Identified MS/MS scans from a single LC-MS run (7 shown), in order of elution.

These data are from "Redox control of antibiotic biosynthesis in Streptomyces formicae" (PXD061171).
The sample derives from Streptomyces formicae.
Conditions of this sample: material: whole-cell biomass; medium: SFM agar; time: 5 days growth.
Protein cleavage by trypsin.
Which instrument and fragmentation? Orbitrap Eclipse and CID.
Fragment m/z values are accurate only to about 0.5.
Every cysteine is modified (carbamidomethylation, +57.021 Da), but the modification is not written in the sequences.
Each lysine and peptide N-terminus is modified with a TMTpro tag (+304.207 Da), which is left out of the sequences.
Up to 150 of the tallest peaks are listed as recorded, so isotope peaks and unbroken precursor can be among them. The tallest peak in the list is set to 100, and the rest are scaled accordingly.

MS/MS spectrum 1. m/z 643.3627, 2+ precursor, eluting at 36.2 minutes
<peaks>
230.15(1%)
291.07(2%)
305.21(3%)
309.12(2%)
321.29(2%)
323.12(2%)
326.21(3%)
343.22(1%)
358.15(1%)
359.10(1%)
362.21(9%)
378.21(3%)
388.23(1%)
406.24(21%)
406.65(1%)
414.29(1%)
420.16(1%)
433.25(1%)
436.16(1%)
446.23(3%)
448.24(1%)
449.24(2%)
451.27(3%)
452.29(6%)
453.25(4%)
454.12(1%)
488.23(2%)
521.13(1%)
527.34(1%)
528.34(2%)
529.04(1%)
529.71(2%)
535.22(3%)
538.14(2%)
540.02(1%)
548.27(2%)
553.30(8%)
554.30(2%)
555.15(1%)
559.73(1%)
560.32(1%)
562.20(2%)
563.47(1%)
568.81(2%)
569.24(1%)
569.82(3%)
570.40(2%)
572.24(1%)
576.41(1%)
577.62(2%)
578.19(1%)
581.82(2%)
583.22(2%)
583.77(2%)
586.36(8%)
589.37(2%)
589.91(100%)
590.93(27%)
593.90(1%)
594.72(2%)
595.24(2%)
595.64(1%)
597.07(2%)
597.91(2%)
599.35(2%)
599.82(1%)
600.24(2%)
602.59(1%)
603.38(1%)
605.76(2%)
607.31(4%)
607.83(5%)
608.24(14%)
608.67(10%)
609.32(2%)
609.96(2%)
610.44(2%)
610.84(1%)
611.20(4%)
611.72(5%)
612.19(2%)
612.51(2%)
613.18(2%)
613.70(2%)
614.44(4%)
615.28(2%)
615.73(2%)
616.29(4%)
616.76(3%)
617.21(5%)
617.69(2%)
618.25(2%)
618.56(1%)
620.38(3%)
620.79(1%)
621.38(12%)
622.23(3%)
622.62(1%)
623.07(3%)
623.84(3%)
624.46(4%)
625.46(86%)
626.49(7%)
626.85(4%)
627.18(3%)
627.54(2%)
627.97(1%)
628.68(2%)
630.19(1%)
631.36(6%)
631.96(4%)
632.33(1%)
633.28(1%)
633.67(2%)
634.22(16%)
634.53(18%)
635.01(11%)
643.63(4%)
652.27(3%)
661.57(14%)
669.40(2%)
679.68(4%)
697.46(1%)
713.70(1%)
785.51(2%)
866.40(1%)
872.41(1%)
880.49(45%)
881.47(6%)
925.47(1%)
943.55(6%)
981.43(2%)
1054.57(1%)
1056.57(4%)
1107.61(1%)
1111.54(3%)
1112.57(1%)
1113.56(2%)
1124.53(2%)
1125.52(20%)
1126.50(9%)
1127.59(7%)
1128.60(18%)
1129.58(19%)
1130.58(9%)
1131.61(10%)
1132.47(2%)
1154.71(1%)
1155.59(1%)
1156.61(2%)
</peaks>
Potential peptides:
1. TPGGPASAPAR [90%]
Bond coverage: 4 of 10
Peak identities:
y10: 880.49
b1: 406.24
precursor-H2O++: 634.53
y10 isotope: 881.47
b8: 943.55
b4: 617.21
b10: 1111.54
a1: 378.21
b4-H2O: 599.35
a4: 589.37
b10 isotope: 1112.57

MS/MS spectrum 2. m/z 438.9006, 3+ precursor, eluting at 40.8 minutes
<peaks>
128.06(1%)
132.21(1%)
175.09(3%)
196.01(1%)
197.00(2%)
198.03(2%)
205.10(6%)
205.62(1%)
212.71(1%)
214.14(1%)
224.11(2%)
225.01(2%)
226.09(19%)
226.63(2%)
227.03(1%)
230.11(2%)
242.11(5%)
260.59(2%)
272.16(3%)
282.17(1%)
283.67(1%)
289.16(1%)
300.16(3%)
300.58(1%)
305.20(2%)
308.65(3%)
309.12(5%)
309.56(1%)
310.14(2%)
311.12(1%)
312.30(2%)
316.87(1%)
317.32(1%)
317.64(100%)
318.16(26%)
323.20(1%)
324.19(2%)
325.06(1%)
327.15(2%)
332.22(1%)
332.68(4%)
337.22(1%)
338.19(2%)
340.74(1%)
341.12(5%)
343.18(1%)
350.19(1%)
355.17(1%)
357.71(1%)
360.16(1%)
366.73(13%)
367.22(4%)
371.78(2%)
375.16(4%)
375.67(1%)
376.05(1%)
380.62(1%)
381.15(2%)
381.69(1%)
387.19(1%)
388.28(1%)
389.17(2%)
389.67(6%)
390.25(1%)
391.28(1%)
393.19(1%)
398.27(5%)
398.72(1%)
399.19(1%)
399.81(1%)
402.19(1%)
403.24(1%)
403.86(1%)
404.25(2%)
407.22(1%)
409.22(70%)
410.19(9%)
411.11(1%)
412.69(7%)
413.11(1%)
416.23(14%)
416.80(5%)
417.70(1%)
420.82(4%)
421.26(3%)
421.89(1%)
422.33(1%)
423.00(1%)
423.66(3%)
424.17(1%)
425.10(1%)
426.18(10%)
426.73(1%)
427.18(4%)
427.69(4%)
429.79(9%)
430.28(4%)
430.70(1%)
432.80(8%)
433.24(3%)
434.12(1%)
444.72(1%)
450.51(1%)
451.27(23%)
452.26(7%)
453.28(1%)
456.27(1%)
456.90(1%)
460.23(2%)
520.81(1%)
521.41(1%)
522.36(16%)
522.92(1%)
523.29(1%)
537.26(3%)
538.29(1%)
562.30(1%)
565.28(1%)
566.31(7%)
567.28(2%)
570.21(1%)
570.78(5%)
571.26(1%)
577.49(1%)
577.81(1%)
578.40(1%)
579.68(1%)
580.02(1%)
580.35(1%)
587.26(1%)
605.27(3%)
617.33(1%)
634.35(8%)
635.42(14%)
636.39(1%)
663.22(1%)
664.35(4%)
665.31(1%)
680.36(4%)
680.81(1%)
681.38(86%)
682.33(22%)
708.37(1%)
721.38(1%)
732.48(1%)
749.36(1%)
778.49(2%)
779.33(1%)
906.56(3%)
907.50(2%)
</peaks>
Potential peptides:
1. FNDPQPHR [99%]
Bond coverage: 5 of 7
Peak identities:
y5++: 317.64
b3: 681.38
y3: 409.22
b3 isotope: 682.33
y3 isotope: 410.19
y5: 634.35
b2: 566.31
y3++: 205.10
b4++: 389.67
b7++: 570.78
b3-NH3: 664.35
y6++: 375.16
y4: 537.26
y1: 175.09
b5: 906.56
b5 isotope: 907.50
b2 isotope: 567.28
y4 isotope: 538.29
b3-NH3 isotope: 665.31

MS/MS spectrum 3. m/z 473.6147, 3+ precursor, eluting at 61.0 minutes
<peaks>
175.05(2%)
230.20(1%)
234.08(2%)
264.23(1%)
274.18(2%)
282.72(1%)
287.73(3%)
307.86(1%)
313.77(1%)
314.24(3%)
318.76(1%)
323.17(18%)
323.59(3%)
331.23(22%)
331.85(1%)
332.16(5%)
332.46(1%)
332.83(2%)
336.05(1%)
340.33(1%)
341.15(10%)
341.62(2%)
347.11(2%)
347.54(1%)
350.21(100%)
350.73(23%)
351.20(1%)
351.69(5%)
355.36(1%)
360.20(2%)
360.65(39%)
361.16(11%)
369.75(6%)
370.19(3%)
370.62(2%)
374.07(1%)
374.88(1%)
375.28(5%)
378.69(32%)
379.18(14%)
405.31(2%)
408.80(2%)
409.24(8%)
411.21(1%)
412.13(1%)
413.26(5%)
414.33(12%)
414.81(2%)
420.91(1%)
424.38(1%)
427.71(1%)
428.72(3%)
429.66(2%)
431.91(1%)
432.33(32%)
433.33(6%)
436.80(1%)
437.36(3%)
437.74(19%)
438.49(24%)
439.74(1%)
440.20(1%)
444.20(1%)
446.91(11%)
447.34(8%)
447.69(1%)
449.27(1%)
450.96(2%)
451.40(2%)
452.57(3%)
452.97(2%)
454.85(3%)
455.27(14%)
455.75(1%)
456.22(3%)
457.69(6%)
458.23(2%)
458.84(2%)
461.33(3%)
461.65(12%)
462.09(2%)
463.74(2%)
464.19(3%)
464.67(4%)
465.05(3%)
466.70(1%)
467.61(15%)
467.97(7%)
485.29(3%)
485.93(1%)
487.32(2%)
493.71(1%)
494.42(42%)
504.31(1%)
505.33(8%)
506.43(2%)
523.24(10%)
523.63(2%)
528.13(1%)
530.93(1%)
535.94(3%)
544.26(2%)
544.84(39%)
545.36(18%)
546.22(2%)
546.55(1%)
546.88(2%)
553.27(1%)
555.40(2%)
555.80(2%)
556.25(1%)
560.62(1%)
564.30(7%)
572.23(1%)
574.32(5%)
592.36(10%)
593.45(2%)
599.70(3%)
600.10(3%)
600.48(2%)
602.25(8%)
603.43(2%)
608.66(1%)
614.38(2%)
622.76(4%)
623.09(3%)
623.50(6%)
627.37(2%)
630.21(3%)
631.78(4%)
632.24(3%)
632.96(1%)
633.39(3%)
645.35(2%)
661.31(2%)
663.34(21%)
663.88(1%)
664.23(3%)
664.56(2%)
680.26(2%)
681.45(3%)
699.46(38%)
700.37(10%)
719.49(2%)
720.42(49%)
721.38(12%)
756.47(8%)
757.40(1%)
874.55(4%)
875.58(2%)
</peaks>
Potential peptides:
1. SLSAGPGLTGVR [99%]
Bond coverage: 9 of 11
Peak identities:
y7++: 350.21
b5: 720.42
b8++: 494.42
b9++: 544.84
y7: 699.46
y8++: 378.69
y4: 432.33
y3: 331.23
b4: 663.34
b7++: 437.74
y5: 545.36
precursor-H2O+++: 467.61
b5 isotope: 721.38
y9++ or y4-H2O: 414.33
b3: 592.36
y7 isotope: 700.37
y8: 756.47
b2: 505.33
y4 isotope: 433.33
b3-H2O: 574.32
b7: 874.55
y3-NH3: 314.24
y1: 175.05
b2 isotope: 506.43
y2: 274.18
y5 isotope: 546.22
b7 isotope: 875.58
b3 isotope: 593.45
y8 isotope: 757.40

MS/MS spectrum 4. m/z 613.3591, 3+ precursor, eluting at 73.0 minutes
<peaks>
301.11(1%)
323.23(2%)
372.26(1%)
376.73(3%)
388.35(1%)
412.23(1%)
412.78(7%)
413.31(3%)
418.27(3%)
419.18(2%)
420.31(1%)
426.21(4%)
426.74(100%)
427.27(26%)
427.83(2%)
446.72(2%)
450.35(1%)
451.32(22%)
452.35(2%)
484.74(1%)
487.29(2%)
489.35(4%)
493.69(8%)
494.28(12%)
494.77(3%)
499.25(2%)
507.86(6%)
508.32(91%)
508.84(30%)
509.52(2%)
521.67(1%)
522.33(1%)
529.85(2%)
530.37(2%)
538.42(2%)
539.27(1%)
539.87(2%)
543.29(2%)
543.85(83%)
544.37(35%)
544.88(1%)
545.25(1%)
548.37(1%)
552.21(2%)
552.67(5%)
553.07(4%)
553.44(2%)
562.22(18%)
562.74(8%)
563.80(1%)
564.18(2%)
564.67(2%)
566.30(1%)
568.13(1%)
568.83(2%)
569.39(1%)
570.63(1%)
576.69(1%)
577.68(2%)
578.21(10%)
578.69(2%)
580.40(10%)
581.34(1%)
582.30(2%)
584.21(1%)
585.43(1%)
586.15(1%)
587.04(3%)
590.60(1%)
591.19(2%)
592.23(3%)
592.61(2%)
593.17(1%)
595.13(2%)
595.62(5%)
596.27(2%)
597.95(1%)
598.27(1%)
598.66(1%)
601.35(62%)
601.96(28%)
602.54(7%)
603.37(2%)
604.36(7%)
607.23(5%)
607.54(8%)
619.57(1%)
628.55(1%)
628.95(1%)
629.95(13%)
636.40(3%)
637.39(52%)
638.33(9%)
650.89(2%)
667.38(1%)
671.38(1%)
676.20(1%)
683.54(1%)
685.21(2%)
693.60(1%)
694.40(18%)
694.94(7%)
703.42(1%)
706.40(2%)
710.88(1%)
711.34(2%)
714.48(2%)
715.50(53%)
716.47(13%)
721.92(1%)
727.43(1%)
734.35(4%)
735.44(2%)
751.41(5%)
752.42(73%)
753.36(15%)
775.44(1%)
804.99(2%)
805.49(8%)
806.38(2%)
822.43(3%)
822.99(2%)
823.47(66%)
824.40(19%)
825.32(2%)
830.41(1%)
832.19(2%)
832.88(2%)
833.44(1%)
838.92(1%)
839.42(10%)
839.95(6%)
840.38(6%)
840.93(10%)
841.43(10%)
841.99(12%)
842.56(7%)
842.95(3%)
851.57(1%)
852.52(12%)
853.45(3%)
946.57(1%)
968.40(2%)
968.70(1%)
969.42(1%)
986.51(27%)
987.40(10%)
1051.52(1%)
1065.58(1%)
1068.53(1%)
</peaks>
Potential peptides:
1. IALLHYADGEK [99%]
Bond coverage: 9 of 10
Peak identities:
b5++: 426.74
b6++: 508.32
b7++: 543.85
y4: 752.42
y5: 823.47
b8++: 601.35
b4: 715.50
y3: 637.39
y6: 986.51
y1: 451.32
y5 isotope: 824.40
y7++: 562.22
b10++: 694.40
y4 isotope: 753.36
b4 isotope: 716.47
b9++: 629.95
b5: 852.52
y6 isotope: 987.40
y2: 580.40
y3 isotope: 638.33
y6++: 493.69
y4-H2O: 734.35
b2: 489.35
b5 isotope: 853.45
b1: 418.27
y1 isotope: 452.35
y4-H2O isotope: 735.44
y2 isotope: 581.34

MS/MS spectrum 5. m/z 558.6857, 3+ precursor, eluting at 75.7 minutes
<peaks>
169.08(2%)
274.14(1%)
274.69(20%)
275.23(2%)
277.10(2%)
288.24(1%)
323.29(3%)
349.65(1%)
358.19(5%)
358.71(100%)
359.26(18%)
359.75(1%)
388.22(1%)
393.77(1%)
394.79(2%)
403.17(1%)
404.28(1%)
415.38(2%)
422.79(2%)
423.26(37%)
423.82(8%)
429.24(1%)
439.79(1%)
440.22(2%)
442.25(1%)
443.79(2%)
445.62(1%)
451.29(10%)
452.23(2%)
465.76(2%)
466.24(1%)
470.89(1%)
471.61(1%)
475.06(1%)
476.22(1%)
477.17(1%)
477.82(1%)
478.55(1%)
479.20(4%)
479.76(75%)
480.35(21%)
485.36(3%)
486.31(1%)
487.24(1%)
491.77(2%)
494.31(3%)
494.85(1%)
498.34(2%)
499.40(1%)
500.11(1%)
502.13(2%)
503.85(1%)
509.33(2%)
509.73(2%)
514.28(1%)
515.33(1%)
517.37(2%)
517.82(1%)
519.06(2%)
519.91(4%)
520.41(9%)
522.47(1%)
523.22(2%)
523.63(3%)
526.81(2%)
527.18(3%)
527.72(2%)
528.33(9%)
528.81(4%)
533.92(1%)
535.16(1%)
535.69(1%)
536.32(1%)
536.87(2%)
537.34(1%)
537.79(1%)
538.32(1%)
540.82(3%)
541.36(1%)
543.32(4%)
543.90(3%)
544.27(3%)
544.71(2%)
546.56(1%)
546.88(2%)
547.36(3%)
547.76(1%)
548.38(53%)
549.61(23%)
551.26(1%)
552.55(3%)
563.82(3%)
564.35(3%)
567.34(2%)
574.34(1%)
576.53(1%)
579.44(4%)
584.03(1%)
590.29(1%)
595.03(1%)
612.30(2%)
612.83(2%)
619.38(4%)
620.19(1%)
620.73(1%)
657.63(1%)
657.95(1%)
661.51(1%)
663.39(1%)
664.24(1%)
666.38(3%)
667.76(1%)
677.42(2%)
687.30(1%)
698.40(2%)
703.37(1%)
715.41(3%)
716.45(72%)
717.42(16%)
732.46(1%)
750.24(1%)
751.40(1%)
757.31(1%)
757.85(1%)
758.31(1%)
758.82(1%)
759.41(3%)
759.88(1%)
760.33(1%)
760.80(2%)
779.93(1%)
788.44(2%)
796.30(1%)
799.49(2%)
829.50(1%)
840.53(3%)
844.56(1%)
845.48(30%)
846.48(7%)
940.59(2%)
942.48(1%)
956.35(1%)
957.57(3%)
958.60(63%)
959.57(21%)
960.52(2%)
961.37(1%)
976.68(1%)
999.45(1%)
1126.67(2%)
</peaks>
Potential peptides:
1. VLAEAGLPAPK [99%]
Bond coverage: 9 of 10
Peak identities:
y4++: 358.71
y4: 716.45
b7: 958.60
y2: 548.38
b6++: 423.26
b6: 845.48
b7 isotope: 959.57
y2++: 274.69
y1: 451.29
b8++: 528.33
b6 isotope: 846.48
y7++: 479.20
y3: 619.38
y9++: 579.44
b9++: 563.82
y8++: 543.90
y7: 957.57
b5++: 394.79
b9: 1126.67
b5: 788.44
y1 isotope: 452.23
y3 isotope: 620.19

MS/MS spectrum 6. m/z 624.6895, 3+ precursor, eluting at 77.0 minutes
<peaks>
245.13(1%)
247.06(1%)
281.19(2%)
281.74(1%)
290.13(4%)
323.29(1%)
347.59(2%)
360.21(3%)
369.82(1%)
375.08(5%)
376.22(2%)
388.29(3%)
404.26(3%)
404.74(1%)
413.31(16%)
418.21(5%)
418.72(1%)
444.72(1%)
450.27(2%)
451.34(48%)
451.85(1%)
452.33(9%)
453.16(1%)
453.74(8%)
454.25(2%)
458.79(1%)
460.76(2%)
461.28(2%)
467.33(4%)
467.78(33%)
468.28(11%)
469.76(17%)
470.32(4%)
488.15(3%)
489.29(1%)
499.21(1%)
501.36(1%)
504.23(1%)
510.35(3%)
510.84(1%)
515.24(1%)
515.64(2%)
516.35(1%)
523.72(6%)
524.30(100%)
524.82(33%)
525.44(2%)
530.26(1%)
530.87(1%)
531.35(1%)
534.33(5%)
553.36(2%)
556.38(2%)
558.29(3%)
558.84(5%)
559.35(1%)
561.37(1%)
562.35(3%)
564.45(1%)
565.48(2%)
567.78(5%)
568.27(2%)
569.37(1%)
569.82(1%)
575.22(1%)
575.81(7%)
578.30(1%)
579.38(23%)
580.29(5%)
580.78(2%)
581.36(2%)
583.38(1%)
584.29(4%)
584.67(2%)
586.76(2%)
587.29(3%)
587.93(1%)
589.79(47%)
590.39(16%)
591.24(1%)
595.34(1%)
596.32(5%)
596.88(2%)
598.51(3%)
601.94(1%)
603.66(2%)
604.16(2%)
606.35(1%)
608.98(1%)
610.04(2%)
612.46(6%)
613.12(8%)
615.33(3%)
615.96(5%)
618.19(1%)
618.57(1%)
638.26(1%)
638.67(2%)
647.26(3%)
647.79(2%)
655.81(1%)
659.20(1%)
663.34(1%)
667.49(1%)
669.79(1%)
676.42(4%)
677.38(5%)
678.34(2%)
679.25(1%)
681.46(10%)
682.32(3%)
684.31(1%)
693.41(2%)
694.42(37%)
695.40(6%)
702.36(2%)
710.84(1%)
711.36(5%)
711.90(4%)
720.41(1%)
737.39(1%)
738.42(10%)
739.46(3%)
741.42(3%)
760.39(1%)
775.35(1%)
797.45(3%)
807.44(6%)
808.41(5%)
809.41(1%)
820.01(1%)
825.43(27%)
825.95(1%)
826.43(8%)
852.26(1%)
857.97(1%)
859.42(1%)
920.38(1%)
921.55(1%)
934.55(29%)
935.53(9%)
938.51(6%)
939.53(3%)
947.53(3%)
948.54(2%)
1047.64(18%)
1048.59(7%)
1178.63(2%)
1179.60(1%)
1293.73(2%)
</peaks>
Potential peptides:
1. AGTFGPVIMDQK [99%]
Bond coverage: 9 of 11
Peak identities:
b8++: 524.30
y1: 451.34
b9++: 589.79
y3: 694.42
b7++: 467.78
b7: 934.55
y4: 825.43
y2: 579.38
b8: 1047.64
y5++: 469.76
y4++: 413.31
b5: 738.42
b4: 681.46
b7 isotope: 935.53
b8 isotope: 1048.59
y5: 938.51
y3 isotope: 695.40
y3-NH3: 677.38
y8++: 596.32
y2 isotope: 580.29
b6++: 418.21
b3: 534.33
y3-H2O: 676.42
b4 isotope: 682.32
y2-NH3: 562.35
y5 isotope: 939.53
b5 isotope: 739.46
b9: 1178.63
y3-NH3 isotope: 678.34
b9 isotope: 1179.60

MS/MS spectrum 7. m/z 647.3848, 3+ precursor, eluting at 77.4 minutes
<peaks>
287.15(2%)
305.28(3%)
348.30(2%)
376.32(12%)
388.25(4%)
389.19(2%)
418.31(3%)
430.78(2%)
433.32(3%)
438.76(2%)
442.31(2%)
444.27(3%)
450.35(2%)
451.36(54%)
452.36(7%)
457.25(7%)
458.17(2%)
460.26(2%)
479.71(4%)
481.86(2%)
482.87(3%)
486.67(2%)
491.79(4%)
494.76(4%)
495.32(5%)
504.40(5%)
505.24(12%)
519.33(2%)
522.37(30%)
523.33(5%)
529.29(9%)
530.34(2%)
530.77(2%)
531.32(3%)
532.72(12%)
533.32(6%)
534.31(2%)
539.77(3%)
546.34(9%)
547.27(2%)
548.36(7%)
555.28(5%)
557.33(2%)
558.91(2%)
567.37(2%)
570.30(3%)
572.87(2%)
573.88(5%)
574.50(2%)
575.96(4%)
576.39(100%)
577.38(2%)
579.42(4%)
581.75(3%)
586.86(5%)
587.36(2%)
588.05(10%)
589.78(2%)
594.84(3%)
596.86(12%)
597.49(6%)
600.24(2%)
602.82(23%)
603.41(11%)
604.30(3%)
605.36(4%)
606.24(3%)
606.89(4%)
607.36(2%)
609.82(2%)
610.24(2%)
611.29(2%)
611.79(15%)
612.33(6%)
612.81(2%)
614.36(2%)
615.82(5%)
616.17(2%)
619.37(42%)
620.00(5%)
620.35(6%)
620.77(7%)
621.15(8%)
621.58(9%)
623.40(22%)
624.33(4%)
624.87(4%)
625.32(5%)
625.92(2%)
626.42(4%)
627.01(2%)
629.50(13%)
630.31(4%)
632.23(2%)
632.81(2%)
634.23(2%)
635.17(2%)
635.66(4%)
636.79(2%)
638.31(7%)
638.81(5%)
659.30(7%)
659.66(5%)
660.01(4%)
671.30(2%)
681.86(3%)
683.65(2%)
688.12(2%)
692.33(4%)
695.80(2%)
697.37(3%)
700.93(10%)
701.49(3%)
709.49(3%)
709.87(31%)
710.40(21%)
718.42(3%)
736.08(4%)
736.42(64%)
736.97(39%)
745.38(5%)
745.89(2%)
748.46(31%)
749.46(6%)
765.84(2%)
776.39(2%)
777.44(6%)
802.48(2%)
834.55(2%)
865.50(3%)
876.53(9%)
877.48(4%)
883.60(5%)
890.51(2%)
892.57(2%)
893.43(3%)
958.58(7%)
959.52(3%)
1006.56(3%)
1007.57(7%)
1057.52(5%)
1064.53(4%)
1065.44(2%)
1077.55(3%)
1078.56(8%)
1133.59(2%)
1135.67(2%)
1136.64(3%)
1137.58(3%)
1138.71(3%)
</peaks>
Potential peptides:
1. AESGVPIVM[+15.9949]LTAK [99%]
Bond coverage: 9 of 12
Peak identities:
y4: 736.42
y1: 451.36
b5: 748.46
b11++: 709.87
y2: 522.37
b9++: 602.82
y3: 623.40
b2: 505.24
y8++: 596.86
b1: 376.32
y8-H2O++: 588.05
b11-H2O++: 700.93
b8++: 529.29
y1 isotope: 452.36
b7: 958.58
b5 isotope: 749.46
y2 isotope: 523.33
y5: 883.60
y3 isotope: 624.33
b7 isotope: 959.52
a1: 348.30